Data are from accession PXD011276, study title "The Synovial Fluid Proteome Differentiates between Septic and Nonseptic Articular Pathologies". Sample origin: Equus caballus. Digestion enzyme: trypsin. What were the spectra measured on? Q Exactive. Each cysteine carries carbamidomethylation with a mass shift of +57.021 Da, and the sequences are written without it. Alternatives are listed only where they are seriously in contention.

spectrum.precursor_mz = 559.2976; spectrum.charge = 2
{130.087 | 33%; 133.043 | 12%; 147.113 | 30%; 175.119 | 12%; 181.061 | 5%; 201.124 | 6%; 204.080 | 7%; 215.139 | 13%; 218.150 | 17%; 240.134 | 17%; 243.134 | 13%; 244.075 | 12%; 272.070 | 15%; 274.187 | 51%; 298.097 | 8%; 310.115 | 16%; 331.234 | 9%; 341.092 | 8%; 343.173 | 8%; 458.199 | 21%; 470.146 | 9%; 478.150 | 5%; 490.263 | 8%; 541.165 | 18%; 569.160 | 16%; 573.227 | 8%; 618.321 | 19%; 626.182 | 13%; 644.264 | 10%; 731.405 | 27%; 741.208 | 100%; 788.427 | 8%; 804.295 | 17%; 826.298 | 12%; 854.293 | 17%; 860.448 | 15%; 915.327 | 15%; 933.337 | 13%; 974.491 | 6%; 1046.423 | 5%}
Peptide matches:
1. GSLELQTDVR	99%
Modifications: none; Chemical formula: C46H80N14O18; Calculated mass: 1116.5775 Da; Mass error: +2.8 ppm; Intensity explained: 23%; Backbone bonds with an ion: 6 of 9; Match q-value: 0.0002
Assignments:
274.19 y2
731.41 y6
618.32 y5
240.13 b3-H2O
860.45 y7
175.12 y1
490.26 y4